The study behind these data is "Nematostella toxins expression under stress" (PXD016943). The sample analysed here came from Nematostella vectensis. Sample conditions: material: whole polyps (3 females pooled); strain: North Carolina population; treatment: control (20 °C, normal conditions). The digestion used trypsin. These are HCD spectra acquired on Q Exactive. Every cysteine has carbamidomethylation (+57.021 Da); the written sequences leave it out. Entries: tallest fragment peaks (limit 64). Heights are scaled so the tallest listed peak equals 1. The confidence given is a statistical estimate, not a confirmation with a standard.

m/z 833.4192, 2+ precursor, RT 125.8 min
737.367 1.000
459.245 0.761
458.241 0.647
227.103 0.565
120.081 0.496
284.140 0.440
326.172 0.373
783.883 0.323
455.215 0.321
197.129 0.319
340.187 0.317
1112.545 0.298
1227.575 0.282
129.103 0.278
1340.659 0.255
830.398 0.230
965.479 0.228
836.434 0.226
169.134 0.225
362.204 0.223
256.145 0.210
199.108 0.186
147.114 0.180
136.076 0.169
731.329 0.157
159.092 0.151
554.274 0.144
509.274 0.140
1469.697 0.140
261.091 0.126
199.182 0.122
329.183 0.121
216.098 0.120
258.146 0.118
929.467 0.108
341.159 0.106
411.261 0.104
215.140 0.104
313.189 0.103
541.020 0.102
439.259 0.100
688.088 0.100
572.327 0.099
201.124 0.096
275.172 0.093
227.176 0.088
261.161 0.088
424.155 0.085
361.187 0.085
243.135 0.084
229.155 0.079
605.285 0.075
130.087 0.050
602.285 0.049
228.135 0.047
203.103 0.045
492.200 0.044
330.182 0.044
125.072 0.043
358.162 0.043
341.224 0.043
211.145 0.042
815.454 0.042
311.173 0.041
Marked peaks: y6 (737.37), internal PE (227.10), imm F (120.08), b3 (326.17), y13++ (783.88), internal PELD (455.22), b2 (197.13), internal PEL (340.19), y9 (1112.55), y10 (1227.58), y1-H2O (129.10), y11 (1340.66), b7 (830.40), y8 (965.48), y7 (836.43), a2 (169.13), y3 (362.20), internal PE-CO (199.11), y1 (147.11), internal PELDFE (731.33), y4 (509.27), y12 (1469.70), internal SQ (216.10), y2-NH3 (258.15), b8 (929.47), a4 (411.26), internal EL-CO (215.14), b4 (439.26), y2 (275.17), internal EL (243.14), y10-H2O++ (605.29), y1-NH3 (130.09), internal PELDF (602.29), internal ELD (358.16)
Sequences that fit:
  VPELDFEVPMFSQK - 0.99
Modifications: none; Elemental formula: C77H116N16O23S; Monoisotopic mass: 1664.8120 Da; Mass error: +7.1 ppm; Matched intensity: 64%; Cleavages seen: 12 of 13; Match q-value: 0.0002; Protein's organism: Nematostella vectensis; Precursor neutral mass: 1664.824 Da